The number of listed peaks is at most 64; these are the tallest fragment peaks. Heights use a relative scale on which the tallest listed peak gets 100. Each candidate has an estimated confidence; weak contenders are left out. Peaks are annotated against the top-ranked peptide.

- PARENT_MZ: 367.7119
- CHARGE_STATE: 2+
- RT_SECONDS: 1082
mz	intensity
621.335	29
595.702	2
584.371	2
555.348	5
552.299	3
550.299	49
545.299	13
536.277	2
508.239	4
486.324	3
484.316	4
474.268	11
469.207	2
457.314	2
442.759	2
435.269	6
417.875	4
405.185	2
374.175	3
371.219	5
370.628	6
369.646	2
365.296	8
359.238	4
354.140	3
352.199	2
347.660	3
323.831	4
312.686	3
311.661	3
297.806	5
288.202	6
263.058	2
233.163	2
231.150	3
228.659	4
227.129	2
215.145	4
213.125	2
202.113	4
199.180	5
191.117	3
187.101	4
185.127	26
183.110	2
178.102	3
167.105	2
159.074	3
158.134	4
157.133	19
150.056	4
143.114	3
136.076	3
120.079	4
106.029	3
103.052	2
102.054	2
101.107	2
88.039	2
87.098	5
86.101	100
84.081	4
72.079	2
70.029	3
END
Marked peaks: 550.299 y5, 621.335 y6 +A, 185.127 b2 +LA, 157.133 a2, 84.081 imm(K-NH3), 101.107 imm(K), 120.079 imm(F)
Potential peptides:
1. LANFAAK	0.50

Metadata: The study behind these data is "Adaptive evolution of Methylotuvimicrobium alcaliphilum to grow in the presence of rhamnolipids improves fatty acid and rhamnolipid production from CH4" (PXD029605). In terms of species, the sample is from Methylotuvimicrobium alcaliphilum 20Z. Conditions of this sample: material: cells; medium: Pi medium with methane. The digesting enzyme was trypsin. MS instrument: 6550 iFunnel Q-TOF LC/MS.